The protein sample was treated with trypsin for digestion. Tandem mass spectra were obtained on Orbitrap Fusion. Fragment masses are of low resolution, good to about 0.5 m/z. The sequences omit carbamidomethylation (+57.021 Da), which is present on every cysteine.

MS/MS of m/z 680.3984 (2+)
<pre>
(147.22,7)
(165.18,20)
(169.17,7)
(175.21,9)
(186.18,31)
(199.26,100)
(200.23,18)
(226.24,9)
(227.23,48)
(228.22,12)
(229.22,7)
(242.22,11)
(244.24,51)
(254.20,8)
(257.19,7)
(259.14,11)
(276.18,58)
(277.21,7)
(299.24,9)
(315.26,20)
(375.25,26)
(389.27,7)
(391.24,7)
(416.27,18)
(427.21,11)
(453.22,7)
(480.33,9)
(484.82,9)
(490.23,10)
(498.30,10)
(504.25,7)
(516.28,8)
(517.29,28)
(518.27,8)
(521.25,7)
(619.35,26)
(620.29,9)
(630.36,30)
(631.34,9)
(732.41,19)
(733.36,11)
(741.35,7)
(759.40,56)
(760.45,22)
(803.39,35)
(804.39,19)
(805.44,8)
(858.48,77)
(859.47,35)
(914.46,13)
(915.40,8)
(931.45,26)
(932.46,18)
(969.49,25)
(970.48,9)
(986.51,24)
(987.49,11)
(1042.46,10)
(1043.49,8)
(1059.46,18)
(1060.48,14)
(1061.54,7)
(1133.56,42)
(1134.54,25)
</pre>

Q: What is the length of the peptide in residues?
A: 12 residues in total.

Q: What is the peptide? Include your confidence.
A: LIFQVELTTAPK 99%

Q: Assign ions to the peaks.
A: y1+ 147.22; a2+ 199.26; y2-H2O+ 226.24; b2+ 227.23; y2+ 244.24; y3+ 315.26; y4+ 416.27; y5+ 517.29; y5+ isotope 518.27; y6+ 630.36; y6+ isotope 631.34; y7-H2O+ 741.35; y7+ 759.40; y7+ isotope 760.45; y8+ 858.48; y8+ isotope 859.47; y9-NH3+ 969.49; y9-NH3+ isotope 970.48; y9+ 986.51; y9+ isotope 987.49; y10+ 1133.56; y10+ isotope 1134.54

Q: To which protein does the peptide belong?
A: Methyltransferase type 12 (Tery_1776, Q114N9), residues 277 to 288.